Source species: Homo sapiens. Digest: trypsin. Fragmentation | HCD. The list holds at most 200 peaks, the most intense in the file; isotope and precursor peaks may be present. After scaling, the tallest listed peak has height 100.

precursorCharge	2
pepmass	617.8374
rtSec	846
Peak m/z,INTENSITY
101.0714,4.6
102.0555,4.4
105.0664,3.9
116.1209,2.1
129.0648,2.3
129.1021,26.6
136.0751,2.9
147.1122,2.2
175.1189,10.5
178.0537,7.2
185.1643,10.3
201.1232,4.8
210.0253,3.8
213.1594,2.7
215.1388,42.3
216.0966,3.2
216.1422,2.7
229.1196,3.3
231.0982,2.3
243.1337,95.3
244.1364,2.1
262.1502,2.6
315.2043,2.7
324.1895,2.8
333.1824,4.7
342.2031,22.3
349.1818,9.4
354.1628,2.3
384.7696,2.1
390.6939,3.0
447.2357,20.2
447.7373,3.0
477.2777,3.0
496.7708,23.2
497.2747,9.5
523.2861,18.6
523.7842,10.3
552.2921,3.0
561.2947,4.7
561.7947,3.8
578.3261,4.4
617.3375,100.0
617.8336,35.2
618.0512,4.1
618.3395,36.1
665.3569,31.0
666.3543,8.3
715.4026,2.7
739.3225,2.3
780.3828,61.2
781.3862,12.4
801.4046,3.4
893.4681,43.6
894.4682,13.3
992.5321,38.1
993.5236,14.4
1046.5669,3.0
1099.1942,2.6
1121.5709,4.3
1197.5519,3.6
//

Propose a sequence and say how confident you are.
{"LEVLDSTKSSR": "confident, 99%"}

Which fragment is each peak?
b2 at 243.1337, y7 at 780.3828, y8 at 893.4681, a2 at 215.1388, y9 at 992.5321, prec^2 M+1 at 618.3395, prec^2 at 617.8336, y6 at 665.3569, y9^2 at 496.7708, b3 at 342.2031, y8^2 at 447.2357, y8 M+1 at 894.4682, y7 M+1 at 781.3862, y1 at 175.1189, int. VL-CO at 185.1643, y9^2 M+1 at 497.2747, y3 at 349.1818, y6 M+1 at 666.3543, int. EV-CO at 201.1232, y10^2 at 561.2947, y6^2 at 333.1824, y5 at 578.3261, immonium E at 102.0555, y10 at 1121.5709, y10^2 M+1 at 561.7947, int. EV at 229.1196, y8^2 M+1 at 447.7373, y7^2 at 390.6939, y4 at 477.2777, b3-H2O at 324.1895, int. VL at 213.1594, a2 M+1 at 216.1422, y2 at 262.1502, b2 M+1 at 244.1364

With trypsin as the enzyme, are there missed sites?
After K8; 1 in total.

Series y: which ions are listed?
y1, y2, y3, y4, y5, y6, y7, y8, y9 and y10.

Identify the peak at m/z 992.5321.
What appears at m/z 992.5321 is y9, namely the last 9 residues (VLDSTKSSR), charge 1+.

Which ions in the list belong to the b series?
b2 and b3.